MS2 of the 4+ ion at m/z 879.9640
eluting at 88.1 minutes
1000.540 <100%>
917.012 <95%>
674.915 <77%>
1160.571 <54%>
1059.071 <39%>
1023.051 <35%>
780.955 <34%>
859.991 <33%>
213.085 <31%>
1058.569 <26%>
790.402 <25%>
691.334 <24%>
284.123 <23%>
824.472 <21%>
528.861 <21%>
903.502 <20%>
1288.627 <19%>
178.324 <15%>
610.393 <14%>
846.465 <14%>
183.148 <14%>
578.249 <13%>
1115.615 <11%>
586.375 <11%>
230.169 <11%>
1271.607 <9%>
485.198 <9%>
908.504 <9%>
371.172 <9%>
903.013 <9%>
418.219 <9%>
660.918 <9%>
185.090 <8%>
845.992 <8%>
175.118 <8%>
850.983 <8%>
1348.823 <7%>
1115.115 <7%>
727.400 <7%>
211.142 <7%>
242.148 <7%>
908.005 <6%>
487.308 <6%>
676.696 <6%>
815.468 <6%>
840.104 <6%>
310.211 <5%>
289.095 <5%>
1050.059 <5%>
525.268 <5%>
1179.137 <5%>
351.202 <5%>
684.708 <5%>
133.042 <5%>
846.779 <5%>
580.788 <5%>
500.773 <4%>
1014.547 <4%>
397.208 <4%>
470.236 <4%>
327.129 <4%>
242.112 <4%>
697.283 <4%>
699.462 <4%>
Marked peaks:
175.12	y1 +R
418.22	y3 +GW
578.25	y4 +C(cam)
691.33	y5 +L
790.40	y6 +V
1000.54	y8 +PI
500.77	y8²⁺
1160.57	y9 +C(cam)
580.79	y9²⁺
1288.63	y10 +Q
487.31	b3 +(tmt)-GSI
586.38	b4 +V
699.46	b5 +L
528.86	b6²⁺ +K(tmt)
610.39	b7²⁺ +Y
1348.82	b8 +E
674.92	b8²⁺
780.96	b10²⁺ +PD
824.47	b11²⁺ +S
859.99	b12²⁺ +A
917.01	b13²⁺ +N
1023.05	b15²⁺ +PD
1058.57	b16²⁺ +A
1115.12	b17²⁺ +L
1179.14	b18²⁺ +Q
1271.61	y10-NH3
815.47	b11-H2O²⁺
850.98	b12-H2O²⁺
908.01	b13-H2O²⁺
908.50	b13-NH3²⁺
1014.55	b15-NH3²⁺
1050.06	b16-NH3²⁺
183.15	int. PI-CO
185.09	int. PD-CO
211.14	int. PI
213.09	int. PD
242.15	int. LQ
284.12	int. PDA
289.10	int. QC(cam)
310.21	int. PIV
327.13	int. NPD
371.17	int. C(cam)PI
397.21	int. PDAL
485.20	int. PDSAN
525.27	int. PDALQ
133.04	immonium C(cam)
230.17	intact tag
1059.07	b16²⁺ 13C
1115.62	b17²⁺ 13C
Interpretation: (tmt)-GSIVLK(tmt)YEPDSANPDALQC(cam)PIVLC(cam)GWR
Confidence in the match: 99%
PTMs: a TMT 6/10/11-plex tag on the N-terminus, a TMT 6/10/11-plex tag on K6, carbamidomethylation on C19 and carbamidomethylation on C24; Calculated monoisotopic mass: 3515.8311 Da; Error: -1.2 ppm; Taxon: Homo sapiens

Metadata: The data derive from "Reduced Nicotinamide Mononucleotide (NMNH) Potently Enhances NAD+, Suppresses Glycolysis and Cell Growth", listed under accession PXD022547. Material from Homo sapiens was analysed. Digestion of the proteins employed trypsin. Instrument: Orbitrap Fusion Lumos; fragmentation: HCD.